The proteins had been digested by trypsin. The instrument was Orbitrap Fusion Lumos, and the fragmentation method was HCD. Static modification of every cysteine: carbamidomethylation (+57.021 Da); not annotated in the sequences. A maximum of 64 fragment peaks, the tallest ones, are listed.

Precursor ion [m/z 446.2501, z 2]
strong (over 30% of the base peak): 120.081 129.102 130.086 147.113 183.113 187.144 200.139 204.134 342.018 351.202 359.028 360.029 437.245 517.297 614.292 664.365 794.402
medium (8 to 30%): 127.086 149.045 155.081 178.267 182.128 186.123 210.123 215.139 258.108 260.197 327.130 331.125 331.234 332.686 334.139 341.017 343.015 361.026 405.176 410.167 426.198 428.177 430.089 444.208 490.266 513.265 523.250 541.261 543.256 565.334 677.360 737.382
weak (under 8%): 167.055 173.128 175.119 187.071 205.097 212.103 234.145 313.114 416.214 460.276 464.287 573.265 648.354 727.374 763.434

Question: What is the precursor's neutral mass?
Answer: First m/z − 1.00728, then × 2: 890.486 Da.

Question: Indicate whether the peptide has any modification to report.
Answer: Nope.

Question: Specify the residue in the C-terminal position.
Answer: Lysine, K.

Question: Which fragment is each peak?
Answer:
147.113	y1 +K
260.197	y2 +I
331.234	y3 +A
460.276	y4 +E
517.297	y5 +G
664.365	y6 +F
332.686	y6++
763.434	y7 +V
129.102	y1-H2O
130.086	y1-NH3
210.123	b2-H2O
543.256	b5-H2O
614.292	b6-H2O
727.374	b7-H2O
200.139	a2
437.245	p-H2O++
258.108	internal GEA
334.139	internal FGE
405.176	internal FGEA
120.081	imm(F)

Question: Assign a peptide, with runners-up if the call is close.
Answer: QVFGEAIK, almost certain

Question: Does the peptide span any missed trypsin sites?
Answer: None.

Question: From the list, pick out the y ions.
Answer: y1, y2, y3, y4, y5, y6 and y7.

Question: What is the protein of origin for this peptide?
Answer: Cathepsin D (CTSD, A0A2I3MX97, Papio anubis), residues 177 to 184.